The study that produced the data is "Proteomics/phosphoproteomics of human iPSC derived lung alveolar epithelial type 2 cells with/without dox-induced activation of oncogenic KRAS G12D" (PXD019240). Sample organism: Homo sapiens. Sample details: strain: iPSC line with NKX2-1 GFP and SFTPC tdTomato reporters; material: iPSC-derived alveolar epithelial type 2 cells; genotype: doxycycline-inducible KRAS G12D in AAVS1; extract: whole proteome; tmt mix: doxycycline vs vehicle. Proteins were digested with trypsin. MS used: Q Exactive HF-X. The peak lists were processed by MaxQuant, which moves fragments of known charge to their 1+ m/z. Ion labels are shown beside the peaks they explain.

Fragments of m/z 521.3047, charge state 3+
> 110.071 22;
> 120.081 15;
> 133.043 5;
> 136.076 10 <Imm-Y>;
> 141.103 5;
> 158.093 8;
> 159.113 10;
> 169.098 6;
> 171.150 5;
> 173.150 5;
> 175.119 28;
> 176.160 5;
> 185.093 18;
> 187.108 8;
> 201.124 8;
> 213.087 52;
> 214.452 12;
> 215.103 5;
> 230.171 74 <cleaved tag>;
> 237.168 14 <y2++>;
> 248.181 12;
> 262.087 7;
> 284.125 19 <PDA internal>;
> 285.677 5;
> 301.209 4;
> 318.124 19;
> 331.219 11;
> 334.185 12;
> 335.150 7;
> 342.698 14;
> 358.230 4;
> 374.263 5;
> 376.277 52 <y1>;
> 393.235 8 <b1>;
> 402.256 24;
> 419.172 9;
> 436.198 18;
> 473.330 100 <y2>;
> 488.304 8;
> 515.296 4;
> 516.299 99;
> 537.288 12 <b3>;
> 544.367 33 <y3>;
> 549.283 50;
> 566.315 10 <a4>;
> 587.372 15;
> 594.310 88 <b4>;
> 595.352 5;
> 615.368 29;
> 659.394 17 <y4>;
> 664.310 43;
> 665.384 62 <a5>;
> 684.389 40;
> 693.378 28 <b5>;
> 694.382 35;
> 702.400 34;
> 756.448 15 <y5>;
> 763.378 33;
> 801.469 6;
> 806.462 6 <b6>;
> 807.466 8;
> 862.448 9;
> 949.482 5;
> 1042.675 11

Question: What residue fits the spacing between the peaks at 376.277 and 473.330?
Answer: Taking the difference yields 97.053, in agreement with proline (P), residue mass 97.053.

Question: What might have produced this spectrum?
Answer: [+229.1629]-YGSGVLPDAPK[+229.1629] (confidence 0.99)

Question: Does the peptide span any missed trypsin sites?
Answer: No site was missed.